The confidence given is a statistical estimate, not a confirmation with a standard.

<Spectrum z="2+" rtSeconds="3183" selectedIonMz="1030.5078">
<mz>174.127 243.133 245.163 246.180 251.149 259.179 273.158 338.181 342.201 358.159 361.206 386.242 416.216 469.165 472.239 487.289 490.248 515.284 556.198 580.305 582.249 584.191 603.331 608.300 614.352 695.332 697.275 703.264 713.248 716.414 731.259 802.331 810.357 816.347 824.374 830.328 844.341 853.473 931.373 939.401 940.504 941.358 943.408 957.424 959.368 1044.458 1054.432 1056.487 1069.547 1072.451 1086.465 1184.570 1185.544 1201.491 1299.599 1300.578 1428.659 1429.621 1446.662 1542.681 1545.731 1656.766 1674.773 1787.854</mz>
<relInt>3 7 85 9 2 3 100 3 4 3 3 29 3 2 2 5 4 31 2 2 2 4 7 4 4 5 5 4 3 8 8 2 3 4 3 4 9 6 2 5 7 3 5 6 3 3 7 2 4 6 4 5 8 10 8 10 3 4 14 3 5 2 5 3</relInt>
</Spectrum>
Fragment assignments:
- 246.180: y2+ +VK
- 361.206: y3+ +D
- 490.248: y4+ +E
- 603.331: y5+ +L
- 716.414: y6+ +L
- 853.473: y7+ +H
- 940.504: y8+ +S
- 1069.547: y9+ +E
- 1184.570: y10+ +D
- 1299.599: y11+ +D
- 1446.662: y12+ +F
- 1545.731: y13+ +V
- 1674.773: y14+ +E
- 1787.854: y15+ +I
- 273.158: b2+ +[+26.0157]-VF
- 386.242: b3+ +I
- 515.284: b4+ +E
- 614.352: b5+ +V
- 472.239: y4-H2O+
- 1428.659: y12-H2O+
- 1656.766: y14-H2O+
- 245.163: a2+
- 487.289: a4+
- 243.133: int(IE)
- 251.149: int(HL)
- 338.181: int(SHL)
- 342.201: int(IEV)
- 358.159: int(LED)
- 469.165: int(DESH)
Match: [+26.0157]-VFIEVFDDESHLLEDVK (prob. 0.85)
Modified residues: an acetaldehyde adduct on the N-terminus | Share of listed intensity explained: 70% | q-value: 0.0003 | Species: Flavobacterium johnsoniae | Measured neutral mass: 2059.001 Da | Order not fixed by the main ion series: V1-F2, V16-K17

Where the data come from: The sample originates from Flavobacterium johnsoniae UW101. Experimental condition: strain: UW101; material: soluble fraction; extract: SDS-PAGE gel bands, trypsin digest. Proteolysis was carried out with trypsin. For these measurements the instrument was Orbitrap Fusion Lumos.